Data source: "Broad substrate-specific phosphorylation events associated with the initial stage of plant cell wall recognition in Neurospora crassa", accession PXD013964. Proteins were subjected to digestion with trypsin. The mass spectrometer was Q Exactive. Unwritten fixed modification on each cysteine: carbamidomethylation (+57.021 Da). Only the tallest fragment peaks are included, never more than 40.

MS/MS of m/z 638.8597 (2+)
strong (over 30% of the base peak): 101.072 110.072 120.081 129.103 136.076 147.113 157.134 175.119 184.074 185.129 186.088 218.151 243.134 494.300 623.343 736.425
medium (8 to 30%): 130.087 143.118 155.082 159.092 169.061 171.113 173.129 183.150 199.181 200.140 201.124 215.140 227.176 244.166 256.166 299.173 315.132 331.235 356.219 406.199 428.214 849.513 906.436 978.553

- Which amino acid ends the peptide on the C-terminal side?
  K = lysine.

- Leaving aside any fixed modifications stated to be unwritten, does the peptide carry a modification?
  No reportable modification.

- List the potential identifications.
  #1 IGQELLEYLAK: firm, 99%

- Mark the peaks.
  101.072: immonium Q, 129.103: y1-18, 130.087: y1-17, 136.076: immonium Y, 143.118: a2, 147.113: y1, 171.113: b2, 200.140: y2-18, 201.124: y2-17, 218.151: y2, 299.173: b3, 315.132: int(GQE), 331.235: y3, 356.219: int(ELL), 406.199: int(LEY), 428.214: b4, 494.300: y4, 623.343: y5, 736.425: y6, 849.513: y7, 978.553: y8